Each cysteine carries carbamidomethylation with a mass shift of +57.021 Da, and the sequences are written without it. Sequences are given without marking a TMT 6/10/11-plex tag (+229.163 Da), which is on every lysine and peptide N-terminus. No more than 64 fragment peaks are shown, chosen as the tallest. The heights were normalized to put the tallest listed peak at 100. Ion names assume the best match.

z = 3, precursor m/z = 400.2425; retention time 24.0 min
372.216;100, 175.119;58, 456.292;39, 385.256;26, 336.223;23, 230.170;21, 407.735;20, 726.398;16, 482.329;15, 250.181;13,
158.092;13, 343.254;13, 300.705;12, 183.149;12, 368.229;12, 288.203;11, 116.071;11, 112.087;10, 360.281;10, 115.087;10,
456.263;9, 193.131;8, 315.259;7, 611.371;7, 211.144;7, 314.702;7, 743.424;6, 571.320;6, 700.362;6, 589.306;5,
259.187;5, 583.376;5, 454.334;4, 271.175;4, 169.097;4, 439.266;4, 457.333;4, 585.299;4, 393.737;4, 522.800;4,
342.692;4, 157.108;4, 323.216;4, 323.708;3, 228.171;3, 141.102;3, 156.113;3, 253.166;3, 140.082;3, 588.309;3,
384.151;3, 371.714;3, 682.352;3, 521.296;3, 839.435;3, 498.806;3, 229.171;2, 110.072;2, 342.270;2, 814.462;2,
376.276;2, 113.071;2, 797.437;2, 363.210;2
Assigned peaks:
175.119 y1
288.203 y2
385.256 y3
193.131 y3++
456.292 y4
571.320 y5
700.362 y6
343.254 b1
250.181 b2++
314.702 b3++
743.424 b4
372.216 b4++
814.462 b5
407.735 b5++
456.263 b6++
157.108 y1-H2O
158.092 y1-NH3
271.175 y2-NH3
368.229 y3-NH3
439.266 y4-NH3
682.352 y6-H2O
839.435 y7-NH3
482.329 b2-NH3
611.371 b3-NH3
726.398 b4-NH3
363.210 b4-H2O++
797.437 b5-NH3
315.259 a1
141.102 AP-CO internal
169.097 AP internal
183.149 PL-CO internal
211.144 PL internal
112.087 imm. R-NH3
230.170 intact tag
Potential peptides:
  LREDAPLR (confidence 0.99)
PTMs: only the fixed ones | Elemental formula: C49[13C]4H92N15[15N]O15 | Monoisotopic mass: 1197.7033 Da | Precursor mass error: +2.0 ppm | Explained intensity: 76% | Bonds covered: 7 of 7 | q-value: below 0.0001 | Protein match: LEM domain-containing protein 2 (LEMD2, Q8NC56) | Taxon: Homo sapiens

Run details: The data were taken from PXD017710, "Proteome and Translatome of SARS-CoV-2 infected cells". This sample is of Homo sapiens origin. Recorded for this sample: run type: fraction series; material: cells; fraction: 3. enzyme=trypsin. MS/MS on Q Exactive HF, fragmentation by HCD.